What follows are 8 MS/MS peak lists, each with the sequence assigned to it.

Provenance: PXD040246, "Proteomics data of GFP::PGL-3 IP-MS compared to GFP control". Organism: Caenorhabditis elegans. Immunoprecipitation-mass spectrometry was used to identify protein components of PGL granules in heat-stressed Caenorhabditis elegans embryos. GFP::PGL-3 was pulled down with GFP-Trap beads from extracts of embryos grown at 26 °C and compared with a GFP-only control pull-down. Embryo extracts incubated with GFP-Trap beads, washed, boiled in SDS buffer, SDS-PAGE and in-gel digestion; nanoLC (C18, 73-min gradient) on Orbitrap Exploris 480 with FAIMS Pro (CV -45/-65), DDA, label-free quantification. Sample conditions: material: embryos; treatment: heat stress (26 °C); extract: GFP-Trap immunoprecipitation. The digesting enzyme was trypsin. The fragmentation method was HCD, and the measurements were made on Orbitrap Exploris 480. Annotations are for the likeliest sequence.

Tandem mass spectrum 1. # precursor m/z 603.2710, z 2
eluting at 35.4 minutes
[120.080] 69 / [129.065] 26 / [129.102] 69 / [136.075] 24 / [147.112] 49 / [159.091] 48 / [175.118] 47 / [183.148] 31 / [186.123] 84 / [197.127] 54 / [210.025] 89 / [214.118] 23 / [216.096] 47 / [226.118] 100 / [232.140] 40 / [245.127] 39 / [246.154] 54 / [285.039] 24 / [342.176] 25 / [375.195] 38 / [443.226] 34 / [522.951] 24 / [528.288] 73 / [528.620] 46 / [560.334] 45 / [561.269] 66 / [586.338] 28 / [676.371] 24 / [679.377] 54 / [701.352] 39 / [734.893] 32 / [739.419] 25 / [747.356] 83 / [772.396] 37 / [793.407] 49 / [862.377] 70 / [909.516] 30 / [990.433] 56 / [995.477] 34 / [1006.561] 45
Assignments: y1 +R at 175.118, y2 +A at 246.154, y3 +E at 375.195, y4 +W at 561.269, y5 +W at 747.356, y6 +D at 862.377, y7 +Q at 990.433, b2 +TN at 216.096, immonium W at 159.091
Likeliest peptide: TNQDWWEAR
How sure: confident, 99%
Other possibilities: none
Calculated monoisotopic mass: 1204.5261 Da; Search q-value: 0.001; Protein match: Cell death abnormality protein 2 (ced-2, Q9NHC3); Location: 149-157; Species: Caenorhabditis elegans; Observed mass: 1204.527 Da

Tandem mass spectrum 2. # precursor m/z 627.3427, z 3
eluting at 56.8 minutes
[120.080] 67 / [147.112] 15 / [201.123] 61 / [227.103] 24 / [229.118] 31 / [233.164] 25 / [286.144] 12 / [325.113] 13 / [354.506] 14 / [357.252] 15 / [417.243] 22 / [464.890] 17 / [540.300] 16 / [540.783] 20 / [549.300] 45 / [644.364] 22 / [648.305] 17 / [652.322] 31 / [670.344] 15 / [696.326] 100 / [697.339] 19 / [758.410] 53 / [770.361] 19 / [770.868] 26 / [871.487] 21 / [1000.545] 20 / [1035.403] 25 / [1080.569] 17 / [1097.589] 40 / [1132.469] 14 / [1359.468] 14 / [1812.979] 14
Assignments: y3 +LER at 417.243, y5 +NI at 644.364, y6 +N at 758.410, y7 +L at 871.487, y8 +E at 1000.545, y9 +P at 1097.589, y9(2+) at 549.300, b7 at 670.344, y2-H2O at 286.144, y9-NH3 at 1080.569, y9-H2O(2+) at 540.300, y9-NH3(2+) at 540.783, b7-H2O at 652.322
Likeliest peptide: PVTEVGSLPELNNILER
How sure: probable, 90%
Other possibilities: none
Calculated monoisotopic mass: 1879.0051 Da; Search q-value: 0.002; Protein match: Peptide-N(4)-(N-acetyl-beta-glucosaminyl)asparagine amidase (png-1, Q9TW67); Location: 2-18; Species: Caenorhabditis elegans; Observed mass: 1879.006 Da

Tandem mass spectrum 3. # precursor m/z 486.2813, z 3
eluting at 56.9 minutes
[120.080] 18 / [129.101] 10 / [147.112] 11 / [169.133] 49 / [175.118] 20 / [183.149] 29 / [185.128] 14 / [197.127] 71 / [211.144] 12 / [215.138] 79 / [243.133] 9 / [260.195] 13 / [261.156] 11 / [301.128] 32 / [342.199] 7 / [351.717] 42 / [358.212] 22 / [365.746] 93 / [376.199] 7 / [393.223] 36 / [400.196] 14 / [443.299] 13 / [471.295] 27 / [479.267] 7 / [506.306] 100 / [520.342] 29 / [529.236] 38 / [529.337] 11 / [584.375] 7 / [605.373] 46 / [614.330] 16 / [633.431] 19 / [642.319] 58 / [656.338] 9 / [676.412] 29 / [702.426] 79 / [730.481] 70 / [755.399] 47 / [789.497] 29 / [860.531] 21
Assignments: y1 +R at 175.118, y3 +FA at 393.223, y4 +I at 506.306, y5 +V at 605.373, y6 +P at 702.426, y6(2+) at 351.717, b2 +YH at 301.128, b3 +V at 400.196, b4 +E at 529.236, b5 +L at 642.319, b6 +L at 755.399, y3-NH3 at 376.199, a5 at 614.330, PV-CO internal at 169.133, LP-CO internal at 183.149, PV internal at 197.127, LP internal at 211.144, EL-CO internal at 215.138, EL internal at 243.133, VEL internal at 342.199, immonium F at 120.080
Likeliest peptide: YHVELLPVIFAR
How sure: confident, 99%
Other possibilities: none
Calculated monoisotopic mass: 1455.8238 Da; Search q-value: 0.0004; Protein match: Transducer of Cdc42-dependent actin assembly protein 2 homolog (toca-2, Q9XUS7); Location: 207-218; Species: Caenorhabditis elegans; Observed mass: 1455.822 Da

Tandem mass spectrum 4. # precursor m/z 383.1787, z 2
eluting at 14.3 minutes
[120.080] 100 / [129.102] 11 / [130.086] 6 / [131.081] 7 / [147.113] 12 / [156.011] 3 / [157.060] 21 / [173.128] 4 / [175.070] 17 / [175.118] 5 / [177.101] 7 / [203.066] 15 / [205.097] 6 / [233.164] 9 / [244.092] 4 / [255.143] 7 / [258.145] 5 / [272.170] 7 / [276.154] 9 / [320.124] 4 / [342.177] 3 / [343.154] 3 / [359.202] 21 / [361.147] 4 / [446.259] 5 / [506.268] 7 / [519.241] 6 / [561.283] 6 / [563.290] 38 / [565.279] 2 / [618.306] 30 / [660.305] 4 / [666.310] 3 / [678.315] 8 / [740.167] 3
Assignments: y1 +R at 175.118, y2 +P at 272.170, y3 +S at 359.202, y4 +F at 506.268, y5 +G at 563.290, y6 +D at 678.315, b2 +SD at 203.066, y2-NH3 at 255.143, y3-NH3 at 342.177, y6-H2O at 660.305, a2 at 175.070, GF-CO internal at 177.101, GF internal at 205.097, DGF internal at 320.124, immonium F at 120.080
Likeliest peptide: SDGFSPR
How sure: confident, 99%
Other possibilities: none
Calculated monoisotopic mass: 764.3453 Da; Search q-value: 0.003; Protein match: Tat-binding homolog 7 (lex-1, P54816); Location: 4-10; Species: Caenorhabditis elegans; Observed mass: 764.343 Da

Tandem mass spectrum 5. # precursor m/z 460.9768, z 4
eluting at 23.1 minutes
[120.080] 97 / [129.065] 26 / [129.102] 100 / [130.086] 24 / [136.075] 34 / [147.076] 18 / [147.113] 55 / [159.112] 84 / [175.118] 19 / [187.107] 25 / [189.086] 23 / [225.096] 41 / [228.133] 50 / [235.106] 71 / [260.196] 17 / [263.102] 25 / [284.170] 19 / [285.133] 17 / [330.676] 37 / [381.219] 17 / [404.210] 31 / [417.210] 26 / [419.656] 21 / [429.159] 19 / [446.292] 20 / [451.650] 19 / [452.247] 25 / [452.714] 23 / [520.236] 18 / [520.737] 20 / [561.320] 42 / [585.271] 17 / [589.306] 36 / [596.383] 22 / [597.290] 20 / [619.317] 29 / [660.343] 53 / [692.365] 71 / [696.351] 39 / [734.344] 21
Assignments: y1 +K at 147.113, y2 +H at 284.170, b5(2+) at 285.133, b9(2+) at 520.236, y1-H2O at 129.102, y1-NH3 at 130.086, immonium F at 120.080, b9(2+) isotope at 520.737
Likeliest peptide: SKEHSQNLDEELFHK
How sure: probable, 90%
Other possibilities: none
Calculated monoisotopic mass: 1839.8751 Da; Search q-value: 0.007; Protein match: Protein unc-112 (unc-112, Q18685); Location: 700-714; Species: Caenorhabditis elegans; Observed mass: 1839.878 Da

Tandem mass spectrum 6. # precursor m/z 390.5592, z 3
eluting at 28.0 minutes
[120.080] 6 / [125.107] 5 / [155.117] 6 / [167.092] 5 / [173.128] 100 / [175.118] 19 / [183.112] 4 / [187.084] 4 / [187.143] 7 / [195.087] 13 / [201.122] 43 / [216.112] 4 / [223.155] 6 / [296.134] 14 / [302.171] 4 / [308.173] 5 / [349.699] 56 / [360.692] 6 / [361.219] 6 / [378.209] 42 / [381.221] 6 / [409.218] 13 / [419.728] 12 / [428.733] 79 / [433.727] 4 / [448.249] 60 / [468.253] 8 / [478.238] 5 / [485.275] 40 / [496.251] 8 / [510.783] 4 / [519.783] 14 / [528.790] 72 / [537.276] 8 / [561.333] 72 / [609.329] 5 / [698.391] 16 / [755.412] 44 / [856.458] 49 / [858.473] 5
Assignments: y1 +R at 175.118, y3 +SV at 361.219, y4 +S at 448.249, y5 +I at 561.333, y6 +H at 698.391, y6(2+) at 349.699, y7 +G at 755.412, y7(2+) at 378.209, y8 +T at 856.458, y8(2+) at 428.733, y9(2+) +L at 485.275, y10(2+) +S at 528.790, b2 +LS at 201.122, b6 at 609.329, y4-NH3(2+) at 216.112, y8-H2O(2+) at 419.728, y10-H2O(2+) at 519.783, b2-H2O at 183.112, a2 at 173.128, GH-CO internal at 167.092, GH internal at 195.087, TGH internal at 296.134, SLT internal at 302.171, GHI internal at 308.173, LTGH internal at 409.218
Likeliest peptide: LSLTGHISSVR
How sure: confident, 99%
Other possibilities: none
Calculated monoisotopic mass: 1168.6564 Da; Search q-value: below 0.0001; Protein match: Pleiotropic regulator 1 (plrg-1, G5EEL2); Location: 220-230; Species: Caenorhabditis elegans; Observed mass: 1168.656 Da

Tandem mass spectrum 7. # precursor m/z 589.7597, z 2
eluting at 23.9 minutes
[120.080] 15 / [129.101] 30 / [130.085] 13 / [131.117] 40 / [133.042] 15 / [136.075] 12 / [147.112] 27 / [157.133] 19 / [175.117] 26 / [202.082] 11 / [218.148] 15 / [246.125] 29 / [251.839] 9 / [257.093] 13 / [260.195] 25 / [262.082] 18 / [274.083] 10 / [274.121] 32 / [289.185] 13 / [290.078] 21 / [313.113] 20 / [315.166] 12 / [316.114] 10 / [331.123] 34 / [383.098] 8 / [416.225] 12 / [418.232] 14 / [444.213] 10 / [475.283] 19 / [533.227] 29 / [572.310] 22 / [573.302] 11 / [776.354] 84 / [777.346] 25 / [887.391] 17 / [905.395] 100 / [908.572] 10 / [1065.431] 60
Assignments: y1 +K at 147.112, y2 +A at 218.148, y3 +A at 289.185, y4 +E at 418.232, y7 +GWD at 776.354, y8 +E at 905.395, y9 +C[Carbamidomethyl] at 1065.431, b2 +IC[Carbamidomethyl] at 274.121, y1-H2O at 129.101, y1-NH3 at 130.085, y8-H2O at 887.391, a2 at 246.125, C[Carbamidomethyl]E-CO internal at 262.082, C[Carbamidomethyl]E internal at 290.078, DEA internal at 316.114, immonium C(cam) at 133.042
Likeliest peptide: IC[Carbamidomethyl]EGWDEAAK
How sure: confident, 99%
Other possibilities: none
Calculated monoisotopic mass: 1177.5074 Da; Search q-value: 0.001; Protein match: Rad60/SUMO-like domain-containing protein (CELE_T04A8.8, Q22144); Location: 116-125; Species: Caenorhabditis elegans; Observed mass: 1177.505 Da

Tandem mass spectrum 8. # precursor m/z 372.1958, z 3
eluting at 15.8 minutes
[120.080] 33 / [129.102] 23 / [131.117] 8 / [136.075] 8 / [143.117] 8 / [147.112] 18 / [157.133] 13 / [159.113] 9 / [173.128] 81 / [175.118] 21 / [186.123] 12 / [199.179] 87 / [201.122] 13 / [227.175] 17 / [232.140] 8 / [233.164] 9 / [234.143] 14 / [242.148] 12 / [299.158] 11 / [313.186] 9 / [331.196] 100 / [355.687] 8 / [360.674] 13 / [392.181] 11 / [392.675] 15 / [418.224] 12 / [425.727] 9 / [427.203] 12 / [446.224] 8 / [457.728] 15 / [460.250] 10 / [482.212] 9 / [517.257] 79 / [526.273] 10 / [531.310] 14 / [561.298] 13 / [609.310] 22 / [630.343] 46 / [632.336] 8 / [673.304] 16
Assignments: y1 +R at 175.118, y3 +HD at 427.203, y4 +V at 526.273, y5 +M[Oxidation] at 673.304, y7(2+) +LQ at 457.728, b2 +TV at 201.122, y5-CH4SO at 609.310, y6-H2O(2+) at 392.181, y6-NH3(2+) at 392.675, y7-CH4SO(2+) at 425.727, a2 at 173.128
Likeliest peptide: TVLQM[Oxidation]VHDR
How sure: confident, 98%
Other possibilities: none
Calculated monoisotopic mass: 1113.5601 Da; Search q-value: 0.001; Protein match: DNA-directed RNA polymerases I, II, and III subunit RPABC1 (rpb-5, Q9N5K2); Location: 17-25; Species: Caenorhabditis elegans; Observed mass: 1113.566 Da